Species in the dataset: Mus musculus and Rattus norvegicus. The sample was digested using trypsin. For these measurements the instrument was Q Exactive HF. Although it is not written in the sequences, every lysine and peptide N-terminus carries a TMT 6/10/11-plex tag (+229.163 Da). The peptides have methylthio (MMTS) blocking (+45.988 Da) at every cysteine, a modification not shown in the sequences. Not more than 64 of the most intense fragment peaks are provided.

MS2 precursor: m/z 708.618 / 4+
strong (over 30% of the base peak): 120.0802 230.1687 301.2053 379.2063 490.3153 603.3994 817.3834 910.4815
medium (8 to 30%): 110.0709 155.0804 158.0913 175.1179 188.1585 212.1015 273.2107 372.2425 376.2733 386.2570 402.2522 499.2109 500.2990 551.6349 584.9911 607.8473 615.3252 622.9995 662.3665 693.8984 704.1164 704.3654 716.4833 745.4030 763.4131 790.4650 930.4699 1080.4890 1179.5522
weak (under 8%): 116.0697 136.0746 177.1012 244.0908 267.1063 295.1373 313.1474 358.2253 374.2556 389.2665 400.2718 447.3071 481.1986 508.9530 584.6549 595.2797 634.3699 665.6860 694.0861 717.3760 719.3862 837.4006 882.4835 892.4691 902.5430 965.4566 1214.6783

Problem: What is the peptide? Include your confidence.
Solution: AAQDSDLVKHEVDQELTDGFR (99%)

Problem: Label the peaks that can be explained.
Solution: imm. H 110.0709; imm. F 120.0802; y1-NH3 158.0913; y1 175.1179; intact tag 230.1687; int QD 244.0908; int HE 267.1063; a1 273.2107; b1 301.2053; b2 372.2425; y3 379.2063; int HEVD 481.1986; b3 500.2990; b11+++ 551.6349; b12+++ 584.6549; b12+++ iso1 584.9911; y5 595.2797; b4 615.3252; b13+++ 622.9995; b14+++ 665.6860; b9++ 693.8984; precursor-H2O++++ 704.1164; precursor-NH3++++ 704.3654; b6 817.3834; y7 837.4006; b7 930.4699; y8 965.4566; y9 1080.4890; y10 1179.5522